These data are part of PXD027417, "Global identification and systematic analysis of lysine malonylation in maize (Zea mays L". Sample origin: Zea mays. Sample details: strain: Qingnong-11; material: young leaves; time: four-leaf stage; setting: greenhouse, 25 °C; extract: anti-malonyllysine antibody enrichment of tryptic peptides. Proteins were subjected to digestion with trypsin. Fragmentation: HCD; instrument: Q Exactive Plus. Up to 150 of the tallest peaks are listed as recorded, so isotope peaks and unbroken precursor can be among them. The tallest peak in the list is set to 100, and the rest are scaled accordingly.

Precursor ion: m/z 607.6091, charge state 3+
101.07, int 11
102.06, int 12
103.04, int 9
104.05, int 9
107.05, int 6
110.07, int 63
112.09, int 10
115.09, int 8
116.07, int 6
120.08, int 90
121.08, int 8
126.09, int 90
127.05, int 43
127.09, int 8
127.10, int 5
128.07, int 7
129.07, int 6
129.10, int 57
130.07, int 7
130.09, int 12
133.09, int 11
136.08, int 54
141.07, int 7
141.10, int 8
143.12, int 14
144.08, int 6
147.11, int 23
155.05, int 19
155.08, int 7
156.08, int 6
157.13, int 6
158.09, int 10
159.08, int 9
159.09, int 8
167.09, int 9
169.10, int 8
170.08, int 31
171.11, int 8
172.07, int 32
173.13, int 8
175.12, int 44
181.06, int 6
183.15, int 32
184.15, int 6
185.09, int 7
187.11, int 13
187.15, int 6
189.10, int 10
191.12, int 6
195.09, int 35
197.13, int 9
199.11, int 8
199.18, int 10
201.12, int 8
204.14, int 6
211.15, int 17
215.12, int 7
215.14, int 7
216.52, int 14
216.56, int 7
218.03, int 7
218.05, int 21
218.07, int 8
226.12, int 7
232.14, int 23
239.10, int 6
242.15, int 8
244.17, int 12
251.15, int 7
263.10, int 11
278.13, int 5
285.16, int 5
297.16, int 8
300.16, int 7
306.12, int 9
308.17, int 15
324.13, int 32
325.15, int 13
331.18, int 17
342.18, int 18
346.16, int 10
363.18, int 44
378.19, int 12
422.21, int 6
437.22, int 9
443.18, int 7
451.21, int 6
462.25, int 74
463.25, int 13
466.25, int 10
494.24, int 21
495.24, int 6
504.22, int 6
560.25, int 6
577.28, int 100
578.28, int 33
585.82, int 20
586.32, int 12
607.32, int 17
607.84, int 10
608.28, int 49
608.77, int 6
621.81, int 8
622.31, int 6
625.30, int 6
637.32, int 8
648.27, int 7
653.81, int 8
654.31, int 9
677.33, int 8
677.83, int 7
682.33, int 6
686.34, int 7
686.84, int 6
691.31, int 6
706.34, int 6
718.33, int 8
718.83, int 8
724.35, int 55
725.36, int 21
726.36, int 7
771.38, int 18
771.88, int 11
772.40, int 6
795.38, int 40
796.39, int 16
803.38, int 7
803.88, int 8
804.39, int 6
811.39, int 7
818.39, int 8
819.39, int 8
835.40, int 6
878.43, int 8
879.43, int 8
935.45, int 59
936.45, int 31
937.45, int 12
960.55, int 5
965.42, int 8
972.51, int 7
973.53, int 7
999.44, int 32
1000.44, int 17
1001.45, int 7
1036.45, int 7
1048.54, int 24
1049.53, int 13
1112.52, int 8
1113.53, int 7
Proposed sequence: GNK[Malonyl]EGHIGM[Oxidation]AFDVMGR, 99%
Molecular formula: C75H117N23O26S2 | Theoretical neutral mass: 1819.7982 Da | Error: +4.0 ppm | Intensity explained: 48% | Cleavages seen: 13 of 15 | Precursor neutral mass: 1819.805 Da | Residues the ladder does not order: G1-N2, G8-M9
Identified fragments:
175.12	y1
232.14	y2
363.18	y3
462.25	y4
577.28	y5
724.35	y6
795.38	y7
999.44	y9
1112.52	y10
625.30	y11++
653.81	y12++
718.33	y13++
172.07	b2
158.09	y1-NH3
215.12	y2-NH3
346.16	y3-NH3
560.25	y5-NH3
706.34	y6-H2O
878.43	y8-CH4SO
935.45	y9-CH4SO
1048.54	y10-CH4SO
621.81	y12-CH4SO++
686.34	y13-CH4SO++
155.05	b2-NH3
144.08	a2
306.12	internal EGH-H2O
308.17	internal GHI
324.13	internal EGH
437.22	internal EGHI
102.06	imm(E)
104.05	imm(M)
110.07	imm(H)
112.09	imm(R-NH3)
120.08	imm(F)
121.08	imm(F) 13C
463.25	y4 13C
578.28	y5 13C
622.31	y12-CH4SO++ 13C
654.31	y12++ 13C
686.84	y13-CH4SO++ 13C
718.83	y13++ 13C
725.36	y6 13C
726.36	y6 13C2
796.39	y7 13C
879.43	y8-CH4SO 13C
936.45	y9-CH4SO 13C
937.45	y9-CH4SO 13C2
1000.44	y9 13C
1001.45	y9 13C2
1049.53	y10-CH4SO 13C
1113.53	y10 13C